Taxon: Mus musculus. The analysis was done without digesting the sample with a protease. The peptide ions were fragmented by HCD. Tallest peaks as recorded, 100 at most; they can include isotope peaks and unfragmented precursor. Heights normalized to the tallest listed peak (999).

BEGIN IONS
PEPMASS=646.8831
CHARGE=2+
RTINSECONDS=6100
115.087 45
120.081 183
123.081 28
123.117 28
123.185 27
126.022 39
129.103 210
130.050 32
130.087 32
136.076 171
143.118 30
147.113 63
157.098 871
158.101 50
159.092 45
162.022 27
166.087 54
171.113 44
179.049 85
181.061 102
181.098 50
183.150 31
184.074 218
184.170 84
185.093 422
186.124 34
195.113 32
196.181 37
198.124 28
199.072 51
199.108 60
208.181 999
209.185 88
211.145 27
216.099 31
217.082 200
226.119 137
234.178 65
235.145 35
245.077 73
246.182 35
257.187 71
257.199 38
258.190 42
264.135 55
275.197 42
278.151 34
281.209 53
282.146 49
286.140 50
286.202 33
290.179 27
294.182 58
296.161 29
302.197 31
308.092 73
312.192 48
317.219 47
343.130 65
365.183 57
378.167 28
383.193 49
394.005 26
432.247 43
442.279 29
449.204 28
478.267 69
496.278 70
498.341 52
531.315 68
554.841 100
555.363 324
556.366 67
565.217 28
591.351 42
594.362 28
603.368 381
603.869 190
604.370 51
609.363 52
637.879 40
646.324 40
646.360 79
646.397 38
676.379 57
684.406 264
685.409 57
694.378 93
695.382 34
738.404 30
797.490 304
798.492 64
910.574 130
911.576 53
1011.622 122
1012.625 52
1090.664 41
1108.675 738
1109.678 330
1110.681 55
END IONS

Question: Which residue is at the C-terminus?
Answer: Leucine or isoleucine, i.e. L/I.

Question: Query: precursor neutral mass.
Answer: Neutral mass: 1291.752 Da; formula: (m/z − 1.00728) × 2.

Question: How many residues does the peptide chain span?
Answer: Number of residues: 12.

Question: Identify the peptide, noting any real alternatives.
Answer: SPPTLLEGPLRL
Probability correct: 99%

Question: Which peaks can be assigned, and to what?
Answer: 157.098 is a2, 158.101 is a2 M+1, 171.113 is int PT-CO, 181.098 is int PT-H2O, 183.150 is int PL-CO, 185.093 is b2, 195.113 is int PP, 199.108 is int PT, 211.145 is int PL, 264.135 is b3-H2O, 278.151 is int PPT-H2O, 282.146 is b3, 294.182 is int PTL-H2O, 296.161 is int PPT, 312.192 is int PTL, 365.183 is b4-H2O, 383.193 is b4, 478.267 is b5-H2O, 496.278 is b5, 498.341 is y4, 554.841 is y10^2+, 555.363 is y5, 556.366 is y5 M+1, 591.351 is b6-H2O, 594.362 is y11-H2O^2+, 603.368 is y11^2+, 603.869 is y11^2+ M+1, 604.370 is y11^2+ M+2, 609.363 is b6, 637.879 is parent-H2O^2+, 684.406 is y6, 685.409 is y6 M+1, 738.404 is b7, 797.490 is y7, 798.492 is y7 M+1, 910.574 is y8, 911.576 is y8 M+1, 1011.622 is y9, 1012.625 is y9 M+1, 1090.664 is y10-H2O, 1108.675 is y10, 1109.678 is y10 M+1, 1110.681 is y10 M+2

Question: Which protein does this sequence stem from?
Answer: Melanoma inhibitory activity protein 2 (Mia2, Q91ZV0), residues 1131 to 1142.

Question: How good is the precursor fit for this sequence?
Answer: Since the calculated m/z is 646.8823, the error works out to +1.3 ppm.

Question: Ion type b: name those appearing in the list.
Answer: b2, b3, b4, b5, b6 and b7.

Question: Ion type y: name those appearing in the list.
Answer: y4, y5, y6, y7, y8, y9, y10 and y11.